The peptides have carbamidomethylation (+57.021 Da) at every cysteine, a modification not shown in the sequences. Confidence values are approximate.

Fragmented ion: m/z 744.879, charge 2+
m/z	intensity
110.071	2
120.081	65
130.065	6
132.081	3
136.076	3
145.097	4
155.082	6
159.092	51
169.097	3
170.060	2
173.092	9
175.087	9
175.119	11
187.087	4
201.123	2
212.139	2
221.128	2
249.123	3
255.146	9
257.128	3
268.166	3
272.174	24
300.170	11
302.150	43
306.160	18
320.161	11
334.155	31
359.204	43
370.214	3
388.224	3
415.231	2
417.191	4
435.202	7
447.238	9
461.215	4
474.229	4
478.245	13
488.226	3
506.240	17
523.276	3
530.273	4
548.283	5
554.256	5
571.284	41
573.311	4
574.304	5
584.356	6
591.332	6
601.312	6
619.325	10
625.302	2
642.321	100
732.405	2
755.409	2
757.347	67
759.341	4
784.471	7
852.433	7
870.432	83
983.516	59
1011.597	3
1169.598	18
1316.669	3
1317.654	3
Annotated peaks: 120.081 [imm F]; 145.097 [a2]; 155.082 [b2-H2O]; 159.092 [imm W]; 169.097 [internal AP]; 173.092 [b2]; 175.119 [y1]; 221.128 [internal TF-CO]; 249.123 [internal TF]; 255.146 [y2-NH3]; 272.174 [y2]; 300.170 [internal WL]; 302.150 [b3-H2O]; 306.160 [internal FW-CO]; 320.161 [b3]; 334.155 [internal FW]; 359.204 [y3]; 417.191 [internal TFW-H2O]; 435.202 [internal TFW]; 447.238 [internal FWL]; 474.229 [y4]; 478.245 [a4]; 488.226 [b4-H2O]; 506.240 [b4]; 548.283 [internal TFWL]; 554.256 [y5-NH3]; 571.284 [y5]; 591.332 [a5]; 601.312 [b5-H2O]; 619.325 [b5]; 642.321 [y6]; 732.405 [b6]; 757.347 [y7]; 870.432 [y8]; 983.516 [y9]; 1169.598 [y10]; 1316.669 [y11]
Top hit: ATFWLLDAPDSPR
Match confidence: 99%
Modifications: none
Chemical formula: C69H101N17O20
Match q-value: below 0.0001
Source protein: Glutamine amidotransferase type-2 domain-containing protein (FRAAL6624, Q0RBD9)
Species: Frankia alni
Order taken from the database: A1-T2

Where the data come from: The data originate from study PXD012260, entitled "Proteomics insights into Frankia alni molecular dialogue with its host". In terms of species, the sample is from Frankia alni ACN14a. Sample details: strain: ACN14a. For digestion, trypsin was used. Recorded on Q Exactive.